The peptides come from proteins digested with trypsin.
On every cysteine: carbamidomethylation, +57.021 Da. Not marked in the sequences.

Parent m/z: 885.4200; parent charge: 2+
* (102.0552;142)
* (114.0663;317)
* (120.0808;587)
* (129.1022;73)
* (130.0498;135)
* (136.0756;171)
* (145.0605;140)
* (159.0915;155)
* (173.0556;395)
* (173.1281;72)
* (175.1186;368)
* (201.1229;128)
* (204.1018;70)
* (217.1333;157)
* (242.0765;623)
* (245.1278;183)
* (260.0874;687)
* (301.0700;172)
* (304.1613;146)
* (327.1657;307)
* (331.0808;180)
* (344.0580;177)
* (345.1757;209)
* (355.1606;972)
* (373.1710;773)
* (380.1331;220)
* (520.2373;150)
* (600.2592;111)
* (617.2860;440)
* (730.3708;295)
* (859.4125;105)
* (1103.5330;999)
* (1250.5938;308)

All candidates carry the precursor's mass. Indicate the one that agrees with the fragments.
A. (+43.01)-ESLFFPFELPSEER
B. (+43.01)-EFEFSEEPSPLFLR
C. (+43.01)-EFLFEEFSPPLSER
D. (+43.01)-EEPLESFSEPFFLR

A, sequence (+43.01)-ESLFFPFELPSEER. Matched ions (b and y): 11 for A, 2 for B, 3 for C and 2 for D.

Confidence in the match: 0.90
Interpreted peaks: 175.1186 is y1+, 304.1613 is y2+, 617.2860 is y5+, 730.3708 is y6+, 859.4125 is y7+, 1103.5330 is y9+, 173.0556 is b1+, 260.0874 is b2+, 373.1710 is b3+, 520.2373 is b4+, 1250.5938 is b10+, 600.2592 is y5-NH3+, 242.0765 is b2-H2O+, 355.1606 is b3-H2O+, 145.0605 is a1+, 345.1757 is a3+, 173.1281 is int. SL-CO, 201.1229 is int. SL, 217.1333 is int. FP-CO, 245.1278 is int. FP, 102.0552 is imm. E, 120.0808 is imm. F